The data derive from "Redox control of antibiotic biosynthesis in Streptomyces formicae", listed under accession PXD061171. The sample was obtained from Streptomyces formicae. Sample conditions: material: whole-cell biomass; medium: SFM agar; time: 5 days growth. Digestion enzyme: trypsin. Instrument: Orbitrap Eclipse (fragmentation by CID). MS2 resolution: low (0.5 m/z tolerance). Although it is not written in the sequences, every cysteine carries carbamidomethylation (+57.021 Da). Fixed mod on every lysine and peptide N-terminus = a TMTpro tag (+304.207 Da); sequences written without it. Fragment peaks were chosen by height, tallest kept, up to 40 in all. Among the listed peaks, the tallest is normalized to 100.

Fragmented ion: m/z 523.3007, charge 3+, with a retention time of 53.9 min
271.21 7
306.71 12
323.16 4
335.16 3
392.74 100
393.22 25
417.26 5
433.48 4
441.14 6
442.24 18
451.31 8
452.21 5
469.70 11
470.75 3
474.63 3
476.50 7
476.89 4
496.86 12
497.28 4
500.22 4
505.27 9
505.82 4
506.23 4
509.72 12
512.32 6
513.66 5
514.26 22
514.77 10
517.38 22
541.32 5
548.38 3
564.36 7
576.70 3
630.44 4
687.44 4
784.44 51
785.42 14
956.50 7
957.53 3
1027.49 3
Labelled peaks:
b3 2+ or y6-H2O 2+ 306.71
y8 2+ or b5 2+ 392.74
b1 442.24
b7 2+ or y10-H2O 2+ 469.70
y5-NH3 500.22
y11-H2O 2+ 505.27
y11 2+ 514.26
b2 541.32
y6 630.44
y7 687.44
y8 or b5 784.44
y10 956.50
y10 iso1 957.53
y11 1027.49
Leading candidate: HVAGDPGLTAGLR
Estimated confidence: 99%
Also possible: none
PTMs: only the fixed ones; Formula: C62[13C]7H115N19[15N]2O20; Precursor error: -0.0 ppm; Matched intensity: 57%; From protein: Bifunctional uridylyltransferase/uridylyl-removing enzyme (glnD, A0A291QGY9)